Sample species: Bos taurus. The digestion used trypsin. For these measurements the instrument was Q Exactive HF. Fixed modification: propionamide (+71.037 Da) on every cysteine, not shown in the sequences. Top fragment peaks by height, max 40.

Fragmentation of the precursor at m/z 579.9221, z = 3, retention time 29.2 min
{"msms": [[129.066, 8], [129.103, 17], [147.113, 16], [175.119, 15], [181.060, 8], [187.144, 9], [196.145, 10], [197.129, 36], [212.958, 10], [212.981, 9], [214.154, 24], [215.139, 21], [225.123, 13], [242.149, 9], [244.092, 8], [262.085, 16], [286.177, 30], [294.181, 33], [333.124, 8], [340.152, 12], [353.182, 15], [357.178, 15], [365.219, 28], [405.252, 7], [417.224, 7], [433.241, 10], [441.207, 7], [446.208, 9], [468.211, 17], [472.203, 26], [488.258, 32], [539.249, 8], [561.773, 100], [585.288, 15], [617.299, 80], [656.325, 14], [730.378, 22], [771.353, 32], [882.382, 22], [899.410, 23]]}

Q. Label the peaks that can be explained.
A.
- y1 +R, 175.119
- y3 +QN, 417.224
- y4 +A, 488.258
- y5 +E, 617.299
- y6 +I, 730.378
- b2 +NM(ox), 262.085
- b3 +A, 333.124
- b4 +L, 446.208
- y6-17^2, 357.178

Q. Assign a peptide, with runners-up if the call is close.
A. NM(ox)ALDM(ox)GNEIEAQNR [almost certain]

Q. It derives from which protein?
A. Synaptosomal-associated protein (SNAP23, A0ABZ3NNG4), residues 179 to 193.

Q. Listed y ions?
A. y1, y3, y4, y5 and y6.